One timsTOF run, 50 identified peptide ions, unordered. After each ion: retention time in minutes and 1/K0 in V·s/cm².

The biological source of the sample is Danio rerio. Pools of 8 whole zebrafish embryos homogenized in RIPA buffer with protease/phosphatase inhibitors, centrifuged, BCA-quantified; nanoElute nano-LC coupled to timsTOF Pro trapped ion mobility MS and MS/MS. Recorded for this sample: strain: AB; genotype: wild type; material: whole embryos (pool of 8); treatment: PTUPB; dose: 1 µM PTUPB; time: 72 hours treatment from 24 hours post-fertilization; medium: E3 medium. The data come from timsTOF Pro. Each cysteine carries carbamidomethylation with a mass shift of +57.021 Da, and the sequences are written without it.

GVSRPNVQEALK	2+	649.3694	26.7	0.928
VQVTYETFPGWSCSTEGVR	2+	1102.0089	61.5	1.177
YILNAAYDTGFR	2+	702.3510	62.4	0.957
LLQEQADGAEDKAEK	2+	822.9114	22.2	1.097
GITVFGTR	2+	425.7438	33.9	0.762
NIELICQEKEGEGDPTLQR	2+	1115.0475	62.9	1.244
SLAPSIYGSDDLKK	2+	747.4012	64.0	1.049
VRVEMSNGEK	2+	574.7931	20.3	0.880
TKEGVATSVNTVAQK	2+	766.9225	23.0	0.974
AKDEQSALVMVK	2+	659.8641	28.8	0.940
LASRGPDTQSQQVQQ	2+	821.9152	20.3	0.995
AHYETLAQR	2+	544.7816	21.3	0.843
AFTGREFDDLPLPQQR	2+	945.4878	67.7	1.124
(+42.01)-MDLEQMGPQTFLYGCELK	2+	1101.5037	65.9	1.212
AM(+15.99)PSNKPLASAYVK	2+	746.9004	26.1	1.007
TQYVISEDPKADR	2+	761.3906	26.2	1.011
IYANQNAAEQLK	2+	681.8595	26.6	0.944
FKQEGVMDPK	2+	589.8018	23.3	0.876
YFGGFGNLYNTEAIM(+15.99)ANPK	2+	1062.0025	64.8	1.157
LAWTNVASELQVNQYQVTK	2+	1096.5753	65.2	1.206
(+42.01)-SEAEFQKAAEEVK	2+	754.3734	51.7	1.031
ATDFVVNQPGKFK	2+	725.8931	64.2	1.022
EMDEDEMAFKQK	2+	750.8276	27.2	1.007
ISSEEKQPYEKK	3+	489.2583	17.4	0.741
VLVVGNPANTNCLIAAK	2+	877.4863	58.8	1.067
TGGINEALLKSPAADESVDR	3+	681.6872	63.6	0.836
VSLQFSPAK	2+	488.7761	56.0	0.790
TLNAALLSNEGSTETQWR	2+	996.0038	58.4	1.134
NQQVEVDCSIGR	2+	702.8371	27.0	0.928
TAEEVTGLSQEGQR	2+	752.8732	25.7	0.954
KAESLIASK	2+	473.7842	20.9	0.778
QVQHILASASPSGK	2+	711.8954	25.4	0.972
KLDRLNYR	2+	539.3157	21.9	0.847
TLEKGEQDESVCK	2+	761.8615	19.1	0.972
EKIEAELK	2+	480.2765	23.3	0.814
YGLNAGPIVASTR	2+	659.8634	56.7	0.924
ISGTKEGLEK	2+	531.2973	18.8	0.834
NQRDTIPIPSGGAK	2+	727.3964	28.4	0.950
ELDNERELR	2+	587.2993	21.5	0.879
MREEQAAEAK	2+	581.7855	16.0	0.901
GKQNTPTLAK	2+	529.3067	19.0	0.834
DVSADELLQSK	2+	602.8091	49.1	0.880
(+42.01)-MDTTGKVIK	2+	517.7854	28.2	0.827
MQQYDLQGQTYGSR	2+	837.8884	42.5	1.013
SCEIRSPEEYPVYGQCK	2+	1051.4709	59.7	1.121
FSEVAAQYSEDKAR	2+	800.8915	25.7	1.080
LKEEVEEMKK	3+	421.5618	20.6	0.704
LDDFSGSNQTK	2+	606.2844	22.3	0.864
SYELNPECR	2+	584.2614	26.8	0.850
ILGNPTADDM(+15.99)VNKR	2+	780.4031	25.0	0.998